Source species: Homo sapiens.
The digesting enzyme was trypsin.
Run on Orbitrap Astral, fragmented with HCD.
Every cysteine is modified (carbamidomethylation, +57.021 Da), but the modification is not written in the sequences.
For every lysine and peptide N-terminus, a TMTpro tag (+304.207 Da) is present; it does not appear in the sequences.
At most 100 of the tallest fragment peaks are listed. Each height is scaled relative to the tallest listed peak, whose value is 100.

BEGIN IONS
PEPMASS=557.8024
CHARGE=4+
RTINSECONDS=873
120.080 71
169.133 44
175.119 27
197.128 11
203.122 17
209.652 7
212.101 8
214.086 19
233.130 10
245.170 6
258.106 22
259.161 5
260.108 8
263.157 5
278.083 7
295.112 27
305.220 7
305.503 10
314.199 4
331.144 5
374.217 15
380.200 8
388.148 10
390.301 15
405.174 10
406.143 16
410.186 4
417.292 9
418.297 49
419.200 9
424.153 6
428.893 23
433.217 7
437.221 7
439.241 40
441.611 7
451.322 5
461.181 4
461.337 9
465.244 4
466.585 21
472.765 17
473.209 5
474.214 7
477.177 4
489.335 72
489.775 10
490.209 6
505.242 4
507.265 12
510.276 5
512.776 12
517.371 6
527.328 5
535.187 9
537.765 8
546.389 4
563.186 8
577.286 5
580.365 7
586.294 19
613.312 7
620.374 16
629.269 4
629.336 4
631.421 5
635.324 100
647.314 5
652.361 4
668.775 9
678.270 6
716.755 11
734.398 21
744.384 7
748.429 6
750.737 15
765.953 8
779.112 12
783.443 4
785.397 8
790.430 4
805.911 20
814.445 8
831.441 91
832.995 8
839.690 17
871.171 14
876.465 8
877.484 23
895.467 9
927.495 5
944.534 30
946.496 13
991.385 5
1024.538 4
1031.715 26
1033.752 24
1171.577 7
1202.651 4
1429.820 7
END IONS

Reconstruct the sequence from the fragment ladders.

The precursor m/z of 557.8024 at charge 4+ translates to a neutral mass of 2227.180 Da.

y ions, from the C-terminus, starting at water plus a proton (19.018):
y1 175.119: +156.101 = R
y? 507.265: +332.146 = residues left unassigned
y? 635.324: +128.059 = a gap (could be Q, or A + G, in either order)
y? 734.398: +99.074 = V
y? 831.441: +97.043 = P
y? 944.534: +113.093 = L/I
Gap between the last y ion and the whole peptide (MH+): 1283.65 = residues left unassigned

b-ion series, N-terminus onward, starting at 1.007 (a proton):
b1 418.297: +417.290 = L/I with the terminal +304.21
b2 489.335: +71.038 = A
b3 620.374: +131.039 = M
b4 748.429: +128.055 = Q
b5 877.484: +129.055 = E
b6 1024.538: +147.054 = F
b7 1171.577: +147.039 = M(+15.99)

Across the two ladders, b 1171.577 to the complement of y 944.534: 113.08 = L/I

Combined: LAMQEFM[Oxidation]LLPV<gap 128.059><gap 332.146>R. These steps give only the mass of each gap. L = Leu or Ile.

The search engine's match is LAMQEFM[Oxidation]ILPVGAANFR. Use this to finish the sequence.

The gap of 128.059 is GA, calculated 128.059.
The gap of 332.146 is ANF, calculated 332.148.
Total: 2227.182 Da calculated, 2227.180 Da from the precursor.

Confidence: very high
Fragment assignments: y1 175.119; y4 507.265; y6 635.324; y7 734.398; y8 831.441; y9 944.534; y9++ 472.765; b1 418.297; b2 489.335; b3 620.374; b4 748.429; b5 877.484; b6 1024.538; b7 1171.577; y3-NH3 419.200; y9-NH3 927.495; a1 390.301; a2 461.337; int. PV-CO 169.133; int. PV 197.128; int. QE 258.106; int. MQ 260.108; int. FM[Oxidation] 295.112; int. AMQ 331.144; int. QEF 405.174; int. EFM[Oxidation]-H2O 406.143; int. EFM[Oxidation] 424.153; F immonium 120.080